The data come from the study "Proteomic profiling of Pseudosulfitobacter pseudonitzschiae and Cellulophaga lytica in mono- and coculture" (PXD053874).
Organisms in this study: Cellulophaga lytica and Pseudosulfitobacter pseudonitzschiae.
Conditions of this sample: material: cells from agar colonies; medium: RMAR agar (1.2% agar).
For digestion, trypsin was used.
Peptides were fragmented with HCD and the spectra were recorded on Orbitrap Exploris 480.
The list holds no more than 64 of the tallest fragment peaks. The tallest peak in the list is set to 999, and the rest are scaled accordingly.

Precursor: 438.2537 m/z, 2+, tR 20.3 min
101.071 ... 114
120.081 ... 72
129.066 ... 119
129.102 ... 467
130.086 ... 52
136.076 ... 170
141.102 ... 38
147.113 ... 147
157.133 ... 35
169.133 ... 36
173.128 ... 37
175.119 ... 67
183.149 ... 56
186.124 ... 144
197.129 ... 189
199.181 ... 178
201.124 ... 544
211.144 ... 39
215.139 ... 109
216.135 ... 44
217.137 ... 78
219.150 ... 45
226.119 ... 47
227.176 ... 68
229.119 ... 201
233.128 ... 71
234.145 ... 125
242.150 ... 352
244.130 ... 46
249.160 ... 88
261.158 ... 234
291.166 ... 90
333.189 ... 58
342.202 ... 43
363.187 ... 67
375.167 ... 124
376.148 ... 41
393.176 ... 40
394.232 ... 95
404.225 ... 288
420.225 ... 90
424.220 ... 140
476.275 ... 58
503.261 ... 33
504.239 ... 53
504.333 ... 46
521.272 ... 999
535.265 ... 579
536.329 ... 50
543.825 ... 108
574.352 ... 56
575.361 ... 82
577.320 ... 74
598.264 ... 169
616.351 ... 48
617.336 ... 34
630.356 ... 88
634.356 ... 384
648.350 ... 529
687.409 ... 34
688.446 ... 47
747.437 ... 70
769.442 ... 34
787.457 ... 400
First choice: GAILPYNK [high]
Mods: none | Formula: C41H66N10O11 | Calculated mass: 874.4913 Da | Mass error: +1.8 ppm | Matched intensity: 38% | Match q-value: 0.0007 | Source protein: Zinc-dependent metalloprotease (Celly_0681, F0RBB3) | Protein positions: 49-56 | Species: Cellulophaga lytica | Stretches of unproven order: G1-A2
Ion assignments:
101.071 ... 114 "a2"
120.081 ... 72 "?"
129.066 ... 119 "b2"
129.102 ... 467 "y1-H2O"
130.086 ... 52 "y1-NH3"
136.076 ... 170 "imm Y"
141.102 ... 38 "?"
147.113 ... 147 "y1"
157.133 ... 35 "?"
169.133 ... 36 "?"
173.128 ... 37 "?"
175.119 ... 67 "?"
183.149 ... 56 "?"
186.124 ... 144 "?"
197.129 ... 189 "?"
199.181 ... 178 "?"
201.124 ... 544 "?"
211.144 ... 39 "?"
215.139 ... 109 "?"
216.135 ... 44 "?"
217.137 ... 78 "?"
219.150 ... 45 "?"
226.119 ... 47 "?"
227.176 ... 68 "?"
229.119 ... 201 "?"
233.128 ... 71 "?"
234.145 ... 125 "?"
242.150 ... 352 "b3"
244.130 ... 46 "y2-NH3"
249.160 ... 88 "?"
261.158 ... 234 "y2"
291.166 ... 90 "?"
333.189 ... 58 "?"
342.202 ... 43 "?"
363.187 ... 67 "?"
375.167 ... 124 "int PYN"
376.148 ... 41 "?"
393.176 ... 40 "?"
394.232 ... 95 "?"
404.225 ... 288 "?"
420.225 ... 90 "?"
424.220 ... 140 "y3"
476.275 ... 58 "?"
503.261 ... 33 "y4-H2O"
504.239 ... 53 "?"
504.333 ... 46 "?"
521.272 ... 999 "y4"
535.265 ... 579 "?"
536.329 ... 50 "?"
543.825 ... 108 "?"
574.352 ... 56 "?"
575.361 ... 82 "?"
577.320 ... 74 "?"
598.264 ... 169 "?"
616.351 ... 48 "?"
617.336 ... 34 "y5-NH3"
630.356 ... 88 "?"
634.356 ... 384 "y5"
648.350 ... 529 "?"
687.409 ... 34 "?"
688.446 ... 47 "?"
747.437 ... 70 "y6"
769.442 ... 34 "?"
787.457 ... 400 "?"
Probably co-isolated: DIIMATGR (2+), giving y1 175.119, b2 229.119, y3 333.189, b3 342.202, y4 404.225, y5 535.265, y6 648.350